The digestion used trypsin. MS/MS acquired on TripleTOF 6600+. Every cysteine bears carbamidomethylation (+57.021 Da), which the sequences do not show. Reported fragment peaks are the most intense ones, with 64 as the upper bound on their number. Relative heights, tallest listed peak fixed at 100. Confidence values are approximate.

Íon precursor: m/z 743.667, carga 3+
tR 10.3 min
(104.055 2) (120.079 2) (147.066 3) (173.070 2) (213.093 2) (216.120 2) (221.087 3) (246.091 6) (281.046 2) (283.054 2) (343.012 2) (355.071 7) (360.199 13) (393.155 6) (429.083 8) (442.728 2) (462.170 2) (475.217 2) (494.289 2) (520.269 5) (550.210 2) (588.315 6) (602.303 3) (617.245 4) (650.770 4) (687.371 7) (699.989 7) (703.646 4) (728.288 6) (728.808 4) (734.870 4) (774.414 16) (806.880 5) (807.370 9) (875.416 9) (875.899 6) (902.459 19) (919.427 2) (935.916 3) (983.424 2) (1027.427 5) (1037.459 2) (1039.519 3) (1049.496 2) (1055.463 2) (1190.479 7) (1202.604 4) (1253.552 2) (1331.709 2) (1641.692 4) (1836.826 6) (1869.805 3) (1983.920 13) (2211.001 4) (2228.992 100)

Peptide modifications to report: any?
No reportable modification.

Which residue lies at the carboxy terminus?
Arginine, i.e. R.

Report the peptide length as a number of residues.
A total of 19 residues.

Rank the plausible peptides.
MNFSHGSHEYHQSVIDNAR (0.99)

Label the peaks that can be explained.
360.199 y3, 475.217 y4, 588.315 y5, 687.371 y6, 774.414 y7, 902.459 y8, 1039.519 y9, 520.269 y9^2, 1202.604 y10, 806.880 y14^2, 875.416 y15^2, 1836.826 y16, 1983.920 y17, 1049.496 y18^2, 699.989 y18^3, 246.091 b2, 393.155 b3, 617.245 b5, 1190.479 b10, 728.288 b12^2, 1641.692 b14, 1869.805 b16, 442.728 y8-H2O^2, 983.424 b17-H2O^2, 2228.992 p, 104.055 M immonium, 120.079 F immonium